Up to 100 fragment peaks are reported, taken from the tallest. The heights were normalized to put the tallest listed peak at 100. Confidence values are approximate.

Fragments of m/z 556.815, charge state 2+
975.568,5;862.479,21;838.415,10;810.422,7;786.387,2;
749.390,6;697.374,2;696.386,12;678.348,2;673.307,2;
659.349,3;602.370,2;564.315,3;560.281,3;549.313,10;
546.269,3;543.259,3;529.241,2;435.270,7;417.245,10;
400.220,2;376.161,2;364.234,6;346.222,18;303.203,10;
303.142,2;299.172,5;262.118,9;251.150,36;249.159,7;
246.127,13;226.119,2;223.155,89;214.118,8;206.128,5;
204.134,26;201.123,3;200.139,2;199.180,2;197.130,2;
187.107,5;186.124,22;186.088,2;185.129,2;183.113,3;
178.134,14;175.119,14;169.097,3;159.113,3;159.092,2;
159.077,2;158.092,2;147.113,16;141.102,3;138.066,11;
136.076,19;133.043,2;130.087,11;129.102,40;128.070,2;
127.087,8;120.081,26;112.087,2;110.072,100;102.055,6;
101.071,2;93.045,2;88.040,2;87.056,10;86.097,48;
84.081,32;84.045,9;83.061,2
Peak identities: 147.113 is y1, 204.134 is y2, 303.203 is y3, 417.245 is y4, 564.315 is y5, 678.348 is y6, 749.390 is y7, 862.479 is y8, 975.568 is y9, 251.150 is b2, 364.234 is b3, 435.270 is b4, 549.313 is b5, 696.386 is b6, 810.422 is b7, 129.102 is y1-H2O, 130.087 is y1-NH3, 186.124 is y2-H2O, 187.107 is y2-NH3, 400.220 is y4-NH3, 346.222 is b3-H2O, 223.155 is a2, 158.092 is internal AN-CO, 185.129 is internal LA, 186.088 is internal AN, 214.118 is internal NV, 262.118 is internal NF, 299.172 is internal LAN, 376.161 is internal NFN, 84.081 is K-NH3 immonium, 86.097 is L/I immonium, 87.056 is N immonium, 110.072 is H immonium, 120.081 is F immonium
Ranking: {"HILANFNVGK": "near certain"}
Formula: C51H81N15O13 | Intensity explained: 77% | Backbone bonds with an ion: 9 of 9 | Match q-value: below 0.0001

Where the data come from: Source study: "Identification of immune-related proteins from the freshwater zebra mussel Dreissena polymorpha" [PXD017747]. This one is from Dreissena polymorpha. Digest: trypsin. Acquisition was done on Q Exactive HF.